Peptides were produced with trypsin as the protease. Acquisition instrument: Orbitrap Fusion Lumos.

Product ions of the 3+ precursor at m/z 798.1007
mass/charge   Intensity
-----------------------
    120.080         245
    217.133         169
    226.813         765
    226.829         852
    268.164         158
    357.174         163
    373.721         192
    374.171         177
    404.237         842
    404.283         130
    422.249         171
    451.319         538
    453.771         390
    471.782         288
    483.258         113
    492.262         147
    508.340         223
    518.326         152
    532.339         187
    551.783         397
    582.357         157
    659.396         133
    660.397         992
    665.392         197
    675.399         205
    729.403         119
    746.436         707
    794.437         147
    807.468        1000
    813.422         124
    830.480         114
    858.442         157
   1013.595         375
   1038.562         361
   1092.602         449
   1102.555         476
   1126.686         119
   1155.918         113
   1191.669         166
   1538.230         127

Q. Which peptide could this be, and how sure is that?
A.
1) (+304.21)-VGAQFVADVVPFEM(+15.99)MK(+304.21) (fairly confident)

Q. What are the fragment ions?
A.
| m/z | ion |
|---|---|
| 451.319 | y1+ |
| 582.357 | y2+ |
| 729.403 | y3+ |
| 858.442 | y4+ |
| 1102.555 | y6+ |
| 551.783 | y6++ |
| 404.283 | b1+ |
| 532.339 | b3+ |
| 660.397 | b4+ |
| 807.468 | b5+ |
| 1092.602 | b8+ |
| 1191.669 | b9+ |
| 665.392 | y3-CH4SO+ |
| 794.437 | y4-CH4SO+ |
| 1038.562 | y6-CH4SO+ |
| 374.171 | int(PFE) |
| 120.080 | immonium F |